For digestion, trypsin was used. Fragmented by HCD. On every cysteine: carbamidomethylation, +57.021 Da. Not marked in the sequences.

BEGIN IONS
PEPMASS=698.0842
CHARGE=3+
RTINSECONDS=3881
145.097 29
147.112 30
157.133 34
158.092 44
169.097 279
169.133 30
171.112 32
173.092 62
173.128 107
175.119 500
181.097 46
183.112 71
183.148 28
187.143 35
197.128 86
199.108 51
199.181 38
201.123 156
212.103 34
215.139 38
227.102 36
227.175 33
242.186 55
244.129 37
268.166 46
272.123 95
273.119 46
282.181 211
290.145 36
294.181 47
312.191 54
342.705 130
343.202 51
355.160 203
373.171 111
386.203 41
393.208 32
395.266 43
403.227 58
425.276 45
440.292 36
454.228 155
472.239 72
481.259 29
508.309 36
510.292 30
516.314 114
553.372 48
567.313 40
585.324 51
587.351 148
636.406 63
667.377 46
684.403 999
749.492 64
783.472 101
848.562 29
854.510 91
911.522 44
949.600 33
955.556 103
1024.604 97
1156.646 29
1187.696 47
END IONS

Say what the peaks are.
684.403  y6
175.119  y1
169.097  int(PA)
282.181  int(PAI)
355.160  b4-H2O
201.123  int(VT)
454.228  b5-H2O
587.351  y5
342.705  y6++
516.314  y4
373.171  b4
173.128  int(VT-CO)
955.556  y9
783.472  y7
1024.604  b10
272.123  b3
854.510  y8
197.128  int(VP)
472.239  b5
183.112  int(VT-H2O)
173.092  int(TA)
403.227  y3
242.186  int(LK)
312.191  int(PTL)
199.108  int(PT)
585.324  b6
294.181  y5++
181.097  int(PT-H2O)
268.166  int(AVP)
667.377  y6-NH3
273.119  y2-NH3
425.276  int(PTLL)
158.092  y1-NH3
911.522  b9
395.266  int(PAII)
386.203  y3-NH3
567.313  b6-H2O
199.181  int(LL-CO)
215.139  int(TL)
244.129  a3
290.145  y2
187.143  int(TL-CO)
227.175  int(LL)
171.112  int(AV)
510.292  int(PAIID)
169.133  int(VP-CO)
145.097  int(TA-CO)

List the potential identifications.
GDVTVLKPTLLTAVPAIIDR (0.99)

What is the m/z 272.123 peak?
m/z 272.123 is labelled b3, which refers to the first 3 residues (GDV), charge 1+.

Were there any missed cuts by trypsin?
No missed sites.

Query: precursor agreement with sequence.
The calculated value is m/z 698.0841, and the resulting error is +0.2 ppm.

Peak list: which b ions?
b3, b4, b5, b6, b9 and b10.